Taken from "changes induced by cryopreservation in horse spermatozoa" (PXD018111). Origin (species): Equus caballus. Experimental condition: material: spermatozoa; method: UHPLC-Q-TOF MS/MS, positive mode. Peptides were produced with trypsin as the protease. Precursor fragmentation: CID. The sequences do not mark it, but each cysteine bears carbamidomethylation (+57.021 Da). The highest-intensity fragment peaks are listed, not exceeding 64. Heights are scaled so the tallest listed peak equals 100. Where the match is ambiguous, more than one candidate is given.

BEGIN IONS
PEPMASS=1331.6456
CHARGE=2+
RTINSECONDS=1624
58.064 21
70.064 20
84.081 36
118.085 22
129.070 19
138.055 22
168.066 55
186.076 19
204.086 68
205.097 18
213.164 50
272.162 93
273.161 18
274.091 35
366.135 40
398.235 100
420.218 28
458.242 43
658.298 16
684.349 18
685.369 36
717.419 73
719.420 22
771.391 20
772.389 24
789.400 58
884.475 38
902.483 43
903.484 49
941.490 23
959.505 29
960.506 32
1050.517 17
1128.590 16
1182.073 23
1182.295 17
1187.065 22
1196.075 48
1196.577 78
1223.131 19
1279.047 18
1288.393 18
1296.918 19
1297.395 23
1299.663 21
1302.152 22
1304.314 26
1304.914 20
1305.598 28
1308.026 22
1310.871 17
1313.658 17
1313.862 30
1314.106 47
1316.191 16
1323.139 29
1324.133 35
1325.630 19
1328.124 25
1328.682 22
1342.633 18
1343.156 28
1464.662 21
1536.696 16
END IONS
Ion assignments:
mz,ion
118.085,y1+
272.162,y3+
458.242,y4+
1464.662,y12+
789.400,b8+
902.483,b9+
959.505,b10+
1196.075,b22++
658.298,b7-H2O+
771.391,b8-H2O+
884.475,b9-H2O+
941.490,b10-H2O+
1187.065,b22-H2O++
1323.139,parent-NH3++
70.064,Imm-P
903.484,b9+ isotope
960.506,b10+ isotope
1196.577,b22++ isotope
Rank 1: SSLTTDALLGPAAWDNPQHTQWPGV
Confidence: fairly high
Mods: none | Molecular formula: C119H176N32O38 | Theoretical neutral mass: 2661.2823 Da | Intensity explained: 34% | Bonds covered: 7 of 24 | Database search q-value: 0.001 | Observed mass: 2661.277 Da